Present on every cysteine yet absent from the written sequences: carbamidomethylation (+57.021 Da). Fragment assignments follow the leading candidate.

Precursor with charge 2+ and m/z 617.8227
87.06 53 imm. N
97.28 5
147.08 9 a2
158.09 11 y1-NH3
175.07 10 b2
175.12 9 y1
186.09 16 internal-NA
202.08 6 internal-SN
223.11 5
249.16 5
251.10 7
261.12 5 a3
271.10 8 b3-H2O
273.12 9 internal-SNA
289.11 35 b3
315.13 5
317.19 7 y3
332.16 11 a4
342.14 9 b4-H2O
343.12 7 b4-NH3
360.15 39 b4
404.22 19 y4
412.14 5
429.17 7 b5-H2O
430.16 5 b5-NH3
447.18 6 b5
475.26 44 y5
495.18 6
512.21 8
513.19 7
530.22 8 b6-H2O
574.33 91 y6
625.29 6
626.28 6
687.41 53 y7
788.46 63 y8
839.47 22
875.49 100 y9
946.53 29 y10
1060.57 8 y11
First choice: SSNASTIVASAAR - confident
Modified residues: none
Formula: C49H87N17O20
Calculated monoisotopic mass: 1233.6313 Da
Precursor mass error: -0.4 ppm
Intensity explained: 89%
Cleavages seen: 10 of 12
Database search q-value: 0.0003
Measured neutral mass: 1233.631 Da
Cleavage: one end was not made by the enzyme
Order not fixed by the main ion series: none

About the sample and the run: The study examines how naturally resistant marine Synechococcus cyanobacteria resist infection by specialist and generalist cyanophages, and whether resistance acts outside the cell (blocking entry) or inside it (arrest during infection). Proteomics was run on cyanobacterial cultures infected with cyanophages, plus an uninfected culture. The sample: organism: Synechococcus; treatment: cyanophage infection. Proteolysis: trypsin. Acquisition details: instrument Q Exactive, fragmentation HCD.